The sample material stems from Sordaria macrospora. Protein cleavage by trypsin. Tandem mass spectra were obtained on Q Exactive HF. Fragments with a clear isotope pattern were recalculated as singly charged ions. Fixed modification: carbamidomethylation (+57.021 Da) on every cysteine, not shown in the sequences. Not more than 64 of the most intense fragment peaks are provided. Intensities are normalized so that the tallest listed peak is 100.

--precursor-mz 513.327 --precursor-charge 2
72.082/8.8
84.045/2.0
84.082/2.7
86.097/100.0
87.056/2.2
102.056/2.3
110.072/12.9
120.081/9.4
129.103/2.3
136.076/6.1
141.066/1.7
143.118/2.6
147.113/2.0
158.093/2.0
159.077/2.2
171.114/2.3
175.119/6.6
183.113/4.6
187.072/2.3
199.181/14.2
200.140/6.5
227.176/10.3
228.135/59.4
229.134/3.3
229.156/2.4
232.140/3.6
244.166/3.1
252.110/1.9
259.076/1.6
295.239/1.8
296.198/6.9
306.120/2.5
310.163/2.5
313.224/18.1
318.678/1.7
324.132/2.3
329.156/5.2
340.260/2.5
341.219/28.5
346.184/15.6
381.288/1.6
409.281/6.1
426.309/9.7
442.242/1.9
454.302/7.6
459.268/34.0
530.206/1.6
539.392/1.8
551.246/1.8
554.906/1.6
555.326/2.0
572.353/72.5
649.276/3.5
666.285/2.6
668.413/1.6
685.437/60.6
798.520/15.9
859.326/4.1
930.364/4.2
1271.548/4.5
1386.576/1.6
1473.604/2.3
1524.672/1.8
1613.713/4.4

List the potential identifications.
GGLLILLNGR
Posterior probability: 99%

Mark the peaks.
imm. L/I at 86.097 | a2 at 87.056 | int. GL-28 at 143.118 | y1-17 at 158.093 | int. GL at 171.114 | y1 at 175.119 | int. LL-28 at 199.181 | a3 at 200.140 | int. LL at 227.176 | b3 at 228.135 | y2 at 232.140 | a4 at 313.224 | y3-17 at 329.156 | int. LLI at 340.260 | b4 at 341.219 | y3 at 346.184 | a5 at 426.309 | y4-17 at 442.242 | b5 at 454.302 | y4 at 459.268 | y5-17 at 555.326 | y5 at 572.353 | y6-17 at 668.413 | y6 at 685.437 | y7 at 798.520

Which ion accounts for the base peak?
The signal at m/z 86.097 corresponds to imm. L/I, namely the immonium ion of leucine or isoleucine.